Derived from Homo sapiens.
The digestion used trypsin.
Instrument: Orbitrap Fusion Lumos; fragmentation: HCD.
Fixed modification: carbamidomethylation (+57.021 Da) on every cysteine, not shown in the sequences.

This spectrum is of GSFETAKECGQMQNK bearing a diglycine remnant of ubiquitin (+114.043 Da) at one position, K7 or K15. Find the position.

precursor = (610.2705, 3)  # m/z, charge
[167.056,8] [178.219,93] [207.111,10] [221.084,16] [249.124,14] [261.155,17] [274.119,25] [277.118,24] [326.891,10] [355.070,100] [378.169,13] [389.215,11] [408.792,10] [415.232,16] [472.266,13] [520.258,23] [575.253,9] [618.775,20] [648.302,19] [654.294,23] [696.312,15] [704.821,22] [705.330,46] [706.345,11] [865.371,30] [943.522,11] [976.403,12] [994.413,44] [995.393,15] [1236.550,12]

Modification at K7 explains y6 at 705.330, y7 at 865.371 and y8 at 994.413; modification at K15 does not. The modified residue is K7: GSFETAK[GG]ECGQMQNK.

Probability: 0.99
Assignments:
249.124 FE-28 internal
261.155 y2
274.119 b3-18
277.118 FE internal
378.169 FET internal
389.215 y3
415.232 TAK[GG] internal
520.258 y4
575.253 b6-18
618.775 y9(2+)
648.302 y5
654.294 y10(2+)
696.312 y11-17(2+)
704.821 y11(2+)
705.330 y6
865.371 y7
976.403 y8-18
994.413 y8
1236.550 y9